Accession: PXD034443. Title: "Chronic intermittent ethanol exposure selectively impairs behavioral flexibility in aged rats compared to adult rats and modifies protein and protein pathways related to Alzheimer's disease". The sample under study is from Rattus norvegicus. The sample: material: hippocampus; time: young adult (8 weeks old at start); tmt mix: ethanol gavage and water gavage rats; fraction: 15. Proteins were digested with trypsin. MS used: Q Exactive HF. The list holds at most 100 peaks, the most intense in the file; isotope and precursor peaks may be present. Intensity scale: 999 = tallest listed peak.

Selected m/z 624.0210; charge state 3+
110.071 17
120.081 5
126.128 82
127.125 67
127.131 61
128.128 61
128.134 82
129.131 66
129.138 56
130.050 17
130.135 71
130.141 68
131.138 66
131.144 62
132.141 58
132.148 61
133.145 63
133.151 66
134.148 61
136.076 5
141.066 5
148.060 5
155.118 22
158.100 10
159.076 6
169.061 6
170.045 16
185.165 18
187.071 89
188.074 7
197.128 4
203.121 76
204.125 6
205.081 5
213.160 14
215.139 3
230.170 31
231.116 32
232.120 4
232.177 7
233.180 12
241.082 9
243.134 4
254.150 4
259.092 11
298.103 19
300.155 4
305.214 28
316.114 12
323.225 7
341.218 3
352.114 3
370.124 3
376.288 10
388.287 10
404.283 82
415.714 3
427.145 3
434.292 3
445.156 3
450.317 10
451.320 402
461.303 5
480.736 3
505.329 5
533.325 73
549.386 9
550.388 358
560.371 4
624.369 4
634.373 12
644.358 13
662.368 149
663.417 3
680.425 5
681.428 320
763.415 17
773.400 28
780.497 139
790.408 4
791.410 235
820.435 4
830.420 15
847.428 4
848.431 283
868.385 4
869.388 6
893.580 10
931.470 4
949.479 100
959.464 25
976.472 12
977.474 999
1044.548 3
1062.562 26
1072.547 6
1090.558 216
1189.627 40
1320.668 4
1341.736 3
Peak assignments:
  126.128 tag reporter
  127.125 tag reporter
  127.131 tag reporter
  128.128 tag reporter
  128.134 tag reporter
  129.131 tag reporter
  129.138 tag reporter
  130.135 tag reporter
  130.141 tag reporter
  131.138 tag reporter
  131.144 tag reporter
  132.141 tag reporter
  132.148 tag reporter
  133.145 tag reporter
  133.151 tag reporter
  134.148 tag reporter
  159.076 internal EG-CO
  169.061 internal EG-H2O
  185.165 internal IV-CO
  187.071 internal EG
  188.074 internal EG isotope
  203.121 internal VM-CO
  204.125 internal VM-CO isotope
  213.160 internal IV
  215.139 internal EI-CO
  231.116 internal VM
  232.120 internal VM isotope
  241.082 internal EE-H2O
  243.134 internal EI
  259.092 internal EE
  298.103 internal EEG-H2O
  300.155 internal GEI
  305.214 tag ion
  316.114 internal EEG
  341.218 y3++
  376.288 a1
  404.283 b1
  434.292 y1-NH3
  445.156 internal EEEG
  451.320 y1
  505.329 a2
  533.325 b2
  550.388 y2
  634.373 a3
  644.358 b3-H2O
  662.368 b3
  663.417 y3-H2O
  681.428 y3
  763.415 a4
  773.400 b4-H2O
  780.497 y4
  791.410 b4
  820.435 a5
  830.420 b5-H2O
  848.431 b5
  893.580 y5
  949.479 a6
  959.464 b6-H2O
  977.474 b6
  1062.562 a7
  1072.547 b7-H2O
  1090.558 b7
  1189.627 b8
  1320.668 b9
Rank 1: (+304.21)-VEEEGEIVMVK(+304.21), probability 99%
Modified residues: a TMTpro tag on the N-terminus and a TMTpro tag on K11; Calculated mass: 1869.0414 Da; Precursor mass error: -0.1 ppm; Share of listed intensity explained: 95%; Protein match: Rap guanine nucleotide exchange factor 2 (Rapgef2, F1M386); Taxon: Rattus norvegicus; Measured neutral mass: 1869.041 Da; Residues the ladder does not order: none